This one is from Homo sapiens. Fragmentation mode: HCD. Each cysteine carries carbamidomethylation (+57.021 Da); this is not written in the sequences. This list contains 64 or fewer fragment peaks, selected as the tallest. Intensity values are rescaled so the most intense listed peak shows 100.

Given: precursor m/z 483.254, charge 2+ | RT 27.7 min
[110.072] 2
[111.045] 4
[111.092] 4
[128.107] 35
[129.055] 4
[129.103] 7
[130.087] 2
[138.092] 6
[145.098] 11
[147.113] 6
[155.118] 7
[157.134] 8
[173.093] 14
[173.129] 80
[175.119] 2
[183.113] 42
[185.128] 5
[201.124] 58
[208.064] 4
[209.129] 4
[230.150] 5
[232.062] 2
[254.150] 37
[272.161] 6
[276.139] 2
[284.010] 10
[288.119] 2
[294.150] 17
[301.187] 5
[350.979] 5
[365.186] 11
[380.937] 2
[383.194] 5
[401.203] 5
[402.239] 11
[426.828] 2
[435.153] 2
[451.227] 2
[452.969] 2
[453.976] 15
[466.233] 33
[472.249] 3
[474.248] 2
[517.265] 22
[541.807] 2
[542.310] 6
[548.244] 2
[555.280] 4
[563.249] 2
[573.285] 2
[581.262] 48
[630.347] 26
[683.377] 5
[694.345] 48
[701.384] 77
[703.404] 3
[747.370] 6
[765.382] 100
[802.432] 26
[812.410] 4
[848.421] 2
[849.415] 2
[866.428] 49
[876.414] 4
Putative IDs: {"VTALDTAM(+15.99)K": 0.99}
Molecular formula: C40H72N10O15S
Cleavages seen: 8 of 8
Measured neutral mass: 964.493 Da
Matched peaks: 765.382 -> y7 | 173.129 -> a2 | 701.384 -> y7-CH4SO | 201.124 -> b2 | 866.428 -> y8 | 581.262 -> y5 | 694.345 -> y6 | 183.113 -> b2-H2O | 254.150 -> b3-H2O | 466.233 -> y4 | 802.432 -> y8-CH4SO | 630.347 -> y6-CH4SO | 517.265 -> y5-CH4SO | 294.150 -> y2 | 173.093 -> internal TA | 145.098 -> internal TA-CO | 365.186 -> y3 | 157.134 -> internal AL-CO | 129.103 -> y1-H2O | 147.113 -> y1 | 272.161 -> b3 | 747.370 -> y7-H2O | 301.187 -> y3-CH4SO | 185.128 -> internal AL | 401.203 -> internal TALD | 383.194 -> y7(2+) | 230.150 -> y2-CH4SO | 563.249 -> y5-H2O | 435.153 -> internal DTAM(+15.99) | 848.421 -> y8-H2O | 276.139 -> y2-H2O | 288.119 -> internal DTA | 130.087 -> y1-NH3 | 474.248 -> parent-H2O(2+)